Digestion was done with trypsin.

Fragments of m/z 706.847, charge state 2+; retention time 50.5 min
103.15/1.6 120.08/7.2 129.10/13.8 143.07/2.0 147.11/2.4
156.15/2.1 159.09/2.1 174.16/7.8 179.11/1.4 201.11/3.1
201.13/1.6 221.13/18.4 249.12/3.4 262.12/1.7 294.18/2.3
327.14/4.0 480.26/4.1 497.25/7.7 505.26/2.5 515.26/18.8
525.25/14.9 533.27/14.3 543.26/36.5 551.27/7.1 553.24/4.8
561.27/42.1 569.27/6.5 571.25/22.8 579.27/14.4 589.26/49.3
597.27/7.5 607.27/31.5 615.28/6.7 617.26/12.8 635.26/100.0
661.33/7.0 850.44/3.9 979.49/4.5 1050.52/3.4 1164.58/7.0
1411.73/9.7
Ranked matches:
  TFNAEQIEWFK (prob. 0.90)
Theoretical neutral mass: 1411.6772 Da
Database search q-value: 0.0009
Observed mass: 1411.679 Da
Specificity: one end was not made by the enzyme
Order taken from the database: T1-F2, Q6-E8
Labelled peaks:
103.15/1.6(none) 120.08/7.2(immonium F) 129.10/13.8(y1-H2O) 143.07/2.0(none) 147.11/2.4(y1)
156.15/2.1(none) 159.09/2.1(immonium W) 174.16/7.8(none) 179.11/1.4(none) 201.11/3.1(none)
201.13/1.6(none) 221.13/18.4(a2) 249.12/3.4(b2) 262.12/1.7(none) 294.18/2.3(y2)
327.14/4.0(none) 480.26/4.1(y3) 497.25/7.7(none) 505.26/2.5(none) 515.26/18.8(none)
525.25/14.9(none) 533.27/14.3(none) 543.26/36.5(none) 551.27/7.1(none) 553.24/4.8(none)
561.27/42.1(none) 569.27/6.5(none) 571.25/22.8(none) 579.27/14.4(none) 589.26/49.3(none)
597.27/7.5(none) 607.27/31.5(none) 615.28/6.7(none) 617.26/12.8(none) 635.26/100.0(none)
661.33/7.0(none) 850.44/3.9(y6) 979.49/4.5(y7) 1050.52/3.4(y8) 1164.58/7.0(y9)
1411.73/9.7(none)